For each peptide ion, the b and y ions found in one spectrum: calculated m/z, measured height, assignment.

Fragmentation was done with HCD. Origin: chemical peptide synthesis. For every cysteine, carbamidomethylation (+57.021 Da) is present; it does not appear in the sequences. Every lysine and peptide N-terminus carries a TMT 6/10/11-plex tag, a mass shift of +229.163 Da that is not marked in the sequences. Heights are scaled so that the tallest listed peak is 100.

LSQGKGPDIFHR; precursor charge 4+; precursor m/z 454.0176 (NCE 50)
156.593 [5] y2++
175.119 [100] y1+
312.178 [35] y2+
343.254 [69] b1+
430.286 [60] b2+
459.246 [34] y3+
486.816 [8] b5++
515.326 [5] b6++
558.345 [9] b3+
572.330 [17] y4+
615.366 [11] b4+
621.366 [2] b8++
628.359 [2] y9++
687.357 [10] y5+

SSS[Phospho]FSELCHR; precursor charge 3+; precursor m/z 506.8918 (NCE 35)
156.593 [6] y2++
175.119 [60] y1+
236.608 [15] y3++
293.150 [24] y4++
312.178 [29] y2+
317.202 [14] b1+
357.671 [9] y5++
401.187 [13] y6++
404.234 [10] b2+
472.209 [100] y3+
585.293 [77] y4+
714.335 [37] y5+
801.367 [32] y6+

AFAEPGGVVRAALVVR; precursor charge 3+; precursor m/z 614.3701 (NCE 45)
175.119 [100] y1+
274.187 [6] y2+
301.207 [48] b1+
373.256 [5] y3+
392.761 [1] y7++
448.276 [47] b2+
486.340 [8] y4+
519.313 [47] b3+
548.851 [2] y11++
557.377 [12] y5+
597.378 [45] y12++
607.348 [7] b10++
628.414 [29] y6+
642.867 [6] b11++
648.355 [72] b4+
678.385 [18] b12++
697.417 [2] y14++
734.927 [14] b13++
745.408 [3] b5+
770.952 [8] y15++
784.462 [3] b14++
802.430 [9] b6+
833.996 [3] b15++
859.451 [26] b7+
958.520 [10] b8+
1057.588 [2] b9+
1193.748 [7] y12+
1284.726 [3] b11+